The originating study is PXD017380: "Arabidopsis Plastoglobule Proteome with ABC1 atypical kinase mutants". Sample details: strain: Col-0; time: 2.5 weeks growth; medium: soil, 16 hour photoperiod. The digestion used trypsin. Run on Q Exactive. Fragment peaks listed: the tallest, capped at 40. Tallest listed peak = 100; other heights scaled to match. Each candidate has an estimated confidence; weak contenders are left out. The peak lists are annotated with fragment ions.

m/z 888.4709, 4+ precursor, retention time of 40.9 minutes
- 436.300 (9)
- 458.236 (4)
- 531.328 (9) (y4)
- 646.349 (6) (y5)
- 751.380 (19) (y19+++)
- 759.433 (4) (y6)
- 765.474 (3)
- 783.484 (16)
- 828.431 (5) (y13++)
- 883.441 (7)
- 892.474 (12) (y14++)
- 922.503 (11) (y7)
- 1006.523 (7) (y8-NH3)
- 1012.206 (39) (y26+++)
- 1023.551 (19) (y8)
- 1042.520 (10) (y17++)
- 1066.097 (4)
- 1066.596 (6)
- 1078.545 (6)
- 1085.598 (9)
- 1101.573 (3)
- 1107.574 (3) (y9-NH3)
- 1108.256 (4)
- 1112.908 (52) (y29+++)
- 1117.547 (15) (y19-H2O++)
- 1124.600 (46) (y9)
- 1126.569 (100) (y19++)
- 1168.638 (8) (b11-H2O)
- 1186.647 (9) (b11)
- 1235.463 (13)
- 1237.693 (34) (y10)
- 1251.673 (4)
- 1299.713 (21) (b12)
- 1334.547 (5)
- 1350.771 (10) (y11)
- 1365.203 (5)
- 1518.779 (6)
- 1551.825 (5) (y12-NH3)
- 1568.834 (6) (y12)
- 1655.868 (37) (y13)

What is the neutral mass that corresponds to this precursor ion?
Applying (m/z − 1.00728) × 4 yields 3549.854 Da.

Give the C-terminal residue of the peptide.
Arginine (R).

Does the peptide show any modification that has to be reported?
Yes. The peptide carries the following: dioxidation on W20.

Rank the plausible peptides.
TISSQPPLKFSLPADNAQSW[Dioxidation]LLTTYLDKDIR (90%)

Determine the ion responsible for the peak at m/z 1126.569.
m/z 1126.569 is y19++: the last 19 residues (PADNAQSWLLTTYLDKDIR), charge 2+.

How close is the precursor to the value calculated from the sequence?
The calculated value is m/z 888.4662, and the resulting error is +5.3 ppm.

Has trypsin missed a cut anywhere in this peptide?
The chain stayed uncut after K9 and K28, which makes 2.

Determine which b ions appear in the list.
b11 and b12.